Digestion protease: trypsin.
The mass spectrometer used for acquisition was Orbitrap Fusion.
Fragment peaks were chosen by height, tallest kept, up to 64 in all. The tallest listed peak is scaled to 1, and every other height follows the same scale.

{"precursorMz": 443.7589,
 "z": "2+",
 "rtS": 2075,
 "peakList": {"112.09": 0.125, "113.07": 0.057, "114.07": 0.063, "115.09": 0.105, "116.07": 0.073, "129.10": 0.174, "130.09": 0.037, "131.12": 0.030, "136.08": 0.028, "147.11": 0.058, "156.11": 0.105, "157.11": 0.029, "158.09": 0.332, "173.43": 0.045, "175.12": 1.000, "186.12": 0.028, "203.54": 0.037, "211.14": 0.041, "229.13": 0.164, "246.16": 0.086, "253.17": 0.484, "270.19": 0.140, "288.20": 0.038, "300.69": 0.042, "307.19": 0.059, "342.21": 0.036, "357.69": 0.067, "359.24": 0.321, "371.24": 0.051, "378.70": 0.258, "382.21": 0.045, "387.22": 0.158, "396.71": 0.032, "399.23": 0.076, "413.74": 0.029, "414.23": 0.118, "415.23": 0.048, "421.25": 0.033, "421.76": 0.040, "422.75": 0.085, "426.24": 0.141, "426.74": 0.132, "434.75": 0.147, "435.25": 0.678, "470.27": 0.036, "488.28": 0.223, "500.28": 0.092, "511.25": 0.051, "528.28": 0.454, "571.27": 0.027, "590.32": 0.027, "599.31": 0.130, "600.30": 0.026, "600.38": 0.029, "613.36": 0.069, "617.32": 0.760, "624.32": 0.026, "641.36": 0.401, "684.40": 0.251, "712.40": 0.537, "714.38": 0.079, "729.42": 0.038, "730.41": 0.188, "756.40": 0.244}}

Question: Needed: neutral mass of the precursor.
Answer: Mass (neutral) 885.503 Da, computed as (m/z − 1.00728) × 2.

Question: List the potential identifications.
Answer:
1. LREELAR [0.90]

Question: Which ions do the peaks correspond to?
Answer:
- immonium R-17, 112.09
- y1-18, 157.11
- y1-17, 158.09
- y1, 175.12
- y2-17, 229.13
- y2, 246.16
- b2-17, 253.17
- b2, 270.19
- y3-17, 342.21
- y3, 359.24
- a3, 371.24
- y6-17^2+, 378.70
- b3-17, 382.21
- y6^2+, 387.22
- b3, 399.23
- precursor-18^2+, 434.75
- precursor-17^2+, 435.25
- y4-18, 470.27
- y4, 488.28
- a4, 500.28
- b4-17, 511.25
- b4, 528.28
- y5-18, 599.31
- y5-17, 600.30
- a5, 613.36
- y5, 617.32
- b5, 641.36
- a6, 684.40
- b6, 712.40
- y6-17, 756.40

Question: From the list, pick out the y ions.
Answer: y1, y2, y3, y4, y5 and y6.

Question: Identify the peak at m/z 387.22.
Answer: m/z 387.22 is identified as y6^2+, representing the last 6 residues (REELAR), charge 2+.

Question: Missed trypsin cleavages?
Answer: 1; cleavage was missed after R2.